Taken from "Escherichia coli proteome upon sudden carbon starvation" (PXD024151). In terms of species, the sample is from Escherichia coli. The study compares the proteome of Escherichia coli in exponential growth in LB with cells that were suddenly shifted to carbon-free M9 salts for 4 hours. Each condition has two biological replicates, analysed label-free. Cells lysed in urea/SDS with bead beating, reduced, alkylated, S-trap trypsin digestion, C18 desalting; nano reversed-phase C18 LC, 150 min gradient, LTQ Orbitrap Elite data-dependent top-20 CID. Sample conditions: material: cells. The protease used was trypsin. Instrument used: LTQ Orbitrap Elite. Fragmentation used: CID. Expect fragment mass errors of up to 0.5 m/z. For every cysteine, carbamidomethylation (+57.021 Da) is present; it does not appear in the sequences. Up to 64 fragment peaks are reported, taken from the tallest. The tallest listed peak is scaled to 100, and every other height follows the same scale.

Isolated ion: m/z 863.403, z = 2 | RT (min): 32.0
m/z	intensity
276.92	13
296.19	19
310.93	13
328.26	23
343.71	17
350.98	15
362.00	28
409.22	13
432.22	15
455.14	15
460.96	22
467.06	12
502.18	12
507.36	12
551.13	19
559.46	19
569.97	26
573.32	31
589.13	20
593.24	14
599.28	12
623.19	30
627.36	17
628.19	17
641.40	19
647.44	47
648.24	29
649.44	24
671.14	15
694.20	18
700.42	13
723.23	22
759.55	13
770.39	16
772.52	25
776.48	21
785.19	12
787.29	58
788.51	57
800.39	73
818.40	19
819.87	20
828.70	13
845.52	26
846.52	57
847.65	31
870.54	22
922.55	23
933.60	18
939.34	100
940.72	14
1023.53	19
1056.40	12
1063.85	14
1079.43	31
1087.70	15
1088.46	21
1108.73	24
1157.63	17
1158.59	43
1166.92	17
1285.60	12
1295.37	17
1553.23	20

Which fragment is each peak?
432.22: y3 +QER, 647.44: y5 +SQ, 939.34: y7 +YE, 1285.60: y10 +QAM[Oxidation], 787.29: b7, 1079.43: b9 +YE, 296.19: b3-NH3, 623.19: b6-NH3, 770.39: b7-NH3

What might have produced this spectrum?
1. LAQQQAM[Oxidation]YESQQER [99%]

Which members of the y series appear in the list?
y3, y5, y7 and y10.